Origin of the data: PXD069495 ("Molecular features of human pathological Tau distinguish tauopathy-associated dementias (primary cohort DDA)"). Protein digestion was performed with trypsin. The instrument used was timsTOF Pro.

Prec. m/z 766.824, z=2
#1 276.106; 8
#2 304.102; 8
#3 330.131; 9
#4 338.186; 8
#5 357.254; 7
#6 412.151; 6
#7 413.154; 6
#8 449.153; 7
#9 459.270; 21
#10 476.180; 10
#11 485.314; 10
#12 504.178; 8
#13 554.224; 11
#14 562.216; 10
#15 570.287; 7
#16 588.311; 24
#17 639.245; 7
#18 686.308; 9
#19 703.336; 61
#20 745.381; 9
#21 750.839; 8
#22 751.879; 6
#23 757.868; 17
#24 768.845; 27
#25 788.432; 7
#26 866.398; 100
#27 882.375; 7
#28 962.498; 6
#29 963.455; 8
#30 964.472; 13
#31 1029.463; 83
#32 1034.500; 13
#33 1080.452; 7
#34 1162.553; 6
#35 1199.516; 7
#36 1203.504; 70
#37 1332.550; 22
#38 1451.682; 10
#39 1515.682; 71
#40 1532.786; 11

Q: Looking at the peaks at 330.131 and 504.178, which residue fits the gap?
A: Peak-to-peak difference 174.047; matches cysteine (C) with propionamide, residue mass 174.046.

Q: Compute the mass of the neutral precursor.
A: Neutral mass: 1531.633 Da; formula: (m/z − 1.00728) × 2.

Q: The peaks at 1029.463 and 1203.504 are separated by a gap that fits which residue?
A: With a residue mass of 174.046, cysteine (C) with propionamide matches the gap of 174.041.

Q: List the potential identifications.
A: AEEC(+71.04)YYDENVAR
Confidence: confident

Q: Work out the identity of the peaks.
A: b3 at 330.131; y4 at 459.270; a4 at 476.180; b4 at 504.178; y5 at 588.311; y6-NH3 at 686.308; y6 at 703.336; y7 at 866.398; y8 at 1029.463; y9 at 1203.504; y10 at 1332.550

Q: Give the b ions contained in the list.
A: b3 and b4.

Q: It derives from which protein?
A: Laminin subunit alpha-2 (LAMA2, P24043), residues 350 to 361.

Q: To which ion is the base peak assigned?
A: It is y7 at m/z 866.398: the last 7 residues (YDENVAR), charge 1+.

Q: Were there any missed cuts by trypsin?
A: There are none.